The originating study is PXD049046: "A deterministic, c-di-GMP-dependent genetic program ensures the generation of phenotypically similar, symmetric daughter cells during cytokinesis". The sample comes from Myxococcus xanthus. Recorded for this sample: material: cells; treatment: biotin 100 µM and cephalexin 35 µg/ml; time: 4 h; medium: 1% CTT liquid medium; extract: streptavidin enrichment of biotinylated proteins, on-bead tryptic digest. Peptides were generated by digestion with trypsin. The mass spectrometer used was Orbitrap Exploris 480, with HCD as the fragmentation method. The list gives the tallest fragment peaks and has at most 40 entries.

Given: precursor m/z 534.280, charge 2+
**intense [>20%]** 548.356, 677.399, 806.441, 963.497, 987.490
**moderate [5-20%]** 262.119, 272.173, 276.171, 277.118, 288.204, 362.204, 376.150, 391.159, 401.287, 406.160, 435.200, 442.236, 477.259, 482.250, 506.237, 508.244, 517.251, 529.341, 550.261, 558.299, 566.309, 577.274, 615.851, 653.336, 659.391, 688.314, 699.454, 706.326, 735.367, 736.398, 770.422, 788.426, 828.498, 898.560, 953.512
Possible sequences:
1) NFEEFILR, 0.99
PTMs: none; Monoisotopic mass: 1066.5447 Da; Explained intensity: 50%; Cleavages seen: 6 of 7; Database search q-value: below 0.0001; Order not fixed by the main ion series: L7-R8
What each peak is: y6 (806.44), y5 (677.40), y4 (548.36), y6-H2O (788.43), b2 (262.12), y2 (288.20), y7 (953.51), y3 (401.29), int(FE) (277.12), b3 (391.16), y5-H2O (659.39), y7++ (477.26), int(FEE) (406.16)